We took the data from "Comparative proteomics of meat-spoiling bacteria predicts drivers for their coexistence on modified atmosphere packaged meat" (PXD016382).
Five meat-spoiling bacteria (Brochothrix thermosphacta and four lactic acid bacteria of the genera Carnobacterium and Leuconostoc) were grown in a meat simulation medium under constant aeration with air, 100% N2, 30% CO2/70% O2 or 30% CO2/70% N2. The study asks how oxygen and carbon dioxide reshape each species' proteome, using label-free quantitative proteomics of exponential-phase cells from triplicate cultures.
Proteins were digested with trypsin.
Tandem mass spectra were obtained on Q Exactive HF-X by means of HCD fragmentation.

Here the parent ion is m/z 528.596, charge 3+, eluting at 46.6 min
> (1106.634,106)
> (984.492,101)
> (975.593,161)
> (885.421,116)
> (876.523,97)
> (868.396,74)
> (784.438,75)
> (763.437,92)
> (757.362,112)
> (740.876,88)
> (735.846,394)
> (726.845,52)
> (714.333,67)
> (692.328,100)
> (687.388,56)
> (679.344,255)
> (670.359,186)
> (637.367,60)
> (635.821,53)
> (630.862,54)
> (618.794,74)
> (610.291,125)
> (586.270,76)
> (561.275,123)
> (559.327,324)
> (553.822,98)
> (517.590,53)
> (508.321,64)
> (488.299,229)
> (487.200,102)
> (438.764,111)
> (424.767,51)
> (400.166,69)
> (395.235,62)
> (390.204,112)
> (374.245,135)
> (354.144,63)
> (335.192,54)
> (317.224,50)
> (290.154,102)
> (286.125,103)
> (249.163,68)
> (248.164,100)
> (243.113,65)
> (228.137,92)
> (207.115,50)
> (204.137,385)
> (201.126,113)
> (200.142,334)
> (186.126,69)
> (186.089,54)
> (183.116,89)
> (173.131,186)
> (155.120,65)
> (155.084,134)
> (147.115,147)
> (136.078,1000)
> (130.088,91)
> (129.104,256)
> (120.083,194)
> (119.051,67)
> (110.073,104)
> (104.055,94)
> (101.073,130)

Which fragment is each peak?
y1: 147.115
y2: 204.137
y4: 390.204
y6: 610.291
y7: 757.362
y8: 885.421
y9: 984.492
y10 2+: 561.275
y11 2+: 618.794
y12 2+: 692.328
y13 2+: 735.846
b2: 201.126
y1-H2O: 129.104
y1-NH3: 130.088
y2-H2O: 186.126
y8-NH3: 868.396
y13-H2O 2+: 726.845
b2-H2O: 183.116
a2: 173.131
internal VQ-CO: 200.142
internal VQ: 228.137
internal FDH: 400.166
internal SFDH: 487.200
Imm-Q: 101.073
Imm-H: 110.073
Imm-F: 120.083
Imm-Y: 136.078

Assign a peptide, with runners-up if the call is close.
ISFDHVQFGYGEGK
ID confidence: almost certain
Likely co-fragmented peptide: LYLHHVLVMPGYQGQGLGK (4+), giving y3 317.224, y4 374.245, y6 559.327, y7 687.388, b6 763.437, b7 876.523, b8 975.593, b9 1106.634